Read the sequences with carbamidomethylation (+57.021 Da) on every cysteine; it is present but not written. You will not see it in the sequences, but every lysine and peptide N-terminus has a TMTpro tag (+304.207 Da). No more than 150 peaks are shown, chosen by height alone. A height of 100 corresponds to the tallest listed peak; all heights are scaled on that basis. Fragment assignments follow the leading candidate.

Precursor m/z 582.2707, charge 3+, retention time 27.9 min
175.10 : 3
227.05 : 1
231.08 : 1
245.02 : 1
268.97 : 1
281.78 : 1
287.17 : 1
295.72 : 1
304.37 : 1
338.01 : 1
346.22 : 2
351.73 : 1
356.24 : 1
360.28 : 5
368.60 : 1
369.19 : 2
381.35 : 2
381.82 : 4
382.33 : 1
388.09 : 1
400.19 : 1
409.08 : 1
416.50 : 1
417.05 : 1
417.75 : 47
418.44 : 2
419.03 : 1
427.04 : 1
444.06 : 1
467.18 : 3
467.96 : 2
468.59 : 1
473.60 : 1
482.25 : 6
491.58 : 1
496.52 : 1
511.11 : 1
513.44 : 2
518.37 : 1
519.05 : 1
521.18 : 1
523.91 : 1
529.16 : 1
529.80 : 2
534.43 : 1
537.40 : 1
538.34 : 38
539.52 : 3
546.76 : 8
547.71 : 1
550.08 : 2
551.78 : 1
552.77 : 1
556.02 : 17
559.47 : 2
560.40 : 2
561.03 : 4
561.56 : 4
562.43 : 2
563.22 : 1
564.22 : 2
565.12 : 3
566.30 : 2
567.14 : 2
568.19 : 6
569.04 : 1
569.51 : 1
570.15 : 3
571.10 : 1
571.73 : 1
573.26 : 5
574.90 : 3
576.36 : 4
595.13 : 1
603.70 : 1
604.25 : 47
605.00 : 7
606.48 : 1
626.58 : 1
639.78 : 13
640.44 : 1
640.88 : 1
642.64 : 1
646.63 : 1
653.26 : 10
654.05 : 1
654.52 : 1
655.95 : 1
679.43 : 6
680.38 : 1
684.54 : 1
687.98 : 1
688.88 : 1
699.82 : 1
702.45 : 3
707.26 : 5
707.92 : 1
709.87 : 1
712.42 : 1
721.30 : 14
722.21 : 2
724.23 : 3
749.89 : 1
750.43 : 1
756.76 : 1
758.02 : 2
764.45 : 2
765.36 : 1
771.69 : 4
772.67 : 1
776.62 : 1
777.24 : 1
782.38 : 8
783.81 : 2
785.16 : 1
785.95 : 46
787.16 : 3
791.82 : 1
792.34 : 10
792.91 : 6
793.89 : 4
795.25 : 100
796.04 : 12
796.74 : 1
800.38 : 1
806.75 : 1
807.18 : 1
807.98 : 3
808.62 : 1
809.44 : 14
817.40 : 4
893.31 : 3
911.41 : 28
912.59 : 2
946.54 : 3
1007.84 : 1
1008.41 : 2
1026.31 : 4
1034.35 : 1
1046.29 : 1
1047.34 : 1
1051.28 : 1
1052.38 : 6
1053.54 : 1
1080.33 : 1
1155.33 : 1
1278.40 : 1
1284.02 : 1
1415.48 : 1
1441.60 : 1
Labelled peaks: 175.10 = y1, 467.18 = y3, 538.34 = y4, 653.26 = y5, 782.38 = y6, 911.41 = y7, 1026.31 = y8, 360.28 = b3²⁺, 417.75 = b4²⁺, 482.25 = b5²⁺, 546.76 = b6²⁺, 604.25 = b7²⁺, 639.78 = b8²⁺, 721.30 = b9²⁺, 785.95 = b10²⁺, 702.45 = b3-NH3, 817.40 = b4-NH3, 946.54 = b5-NH3, 576.36 = precursor-H2O³⁺, 539.52 = y4+i, 912.59 = y7+i
Top hit: REEDEEDAYER
Chance of being right: 0.99
Alternatives: nothing close
Calculated monoisotopic mass: 1743.7872 Da
Precursor error: +1.7 ppm
Explained intensity: 46%
Bonds covered: 8 of 10
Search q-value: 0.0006
Taxon: Mus musculus
Termini: one end was not made by the enzyme

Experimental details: organism=Mus musculus. The sample: material: retina; mixed conditions: nine mouse strains at 4, 12 and 18 months, both sexes, plus pooled carrier channel. The proteins had been digested by trypsin. The instrument was Orbitrap Eclipse, and the fragmentation method was CID. Fragment masses are of low resolution, good to about 0.5 m/z.